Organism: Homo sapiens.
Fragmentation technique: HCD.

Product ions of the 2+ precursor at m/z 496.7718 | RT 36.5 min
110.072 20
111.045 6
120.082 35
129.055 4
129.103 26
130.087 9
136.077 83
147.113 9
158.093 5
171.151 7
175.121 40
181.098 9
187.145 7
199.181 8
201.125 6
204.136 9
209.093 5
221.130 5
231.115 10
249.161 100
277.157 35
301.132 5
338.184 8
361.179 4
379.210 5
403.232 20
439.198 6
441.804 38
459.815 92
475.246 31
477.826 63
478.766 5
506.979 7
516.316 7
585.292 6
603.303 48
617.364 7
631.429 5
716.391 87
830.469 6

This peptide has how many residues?
Number of residues: 7.

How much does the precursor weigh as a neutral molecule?
M = (m/z − 1.00728) × 2 = 991.529 Da.

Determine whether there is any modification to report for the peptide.
None to report.

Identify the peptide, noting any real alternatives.
YLIQHYR
Probability correct: 98%

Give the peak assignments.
[(175.121, "y(1)"), (338.184, "y(2)"), (475.246, "y(3)"), (603.303, "y(4)"), (716.391, "y(5)"), (277.157, "b(2)"), (158.093, "y(1)-NH3"), (585.292, "y(4)-H2O"), (249.161, "a(2)"), (301.132, "int HY"), (379.210, "int IQH"), (110.072, "H immonium"), (136.077, "Y immonium")]

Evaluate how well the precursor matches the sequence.
Calculation gives m/z 496.7693, hence an error of +5.1 ppm.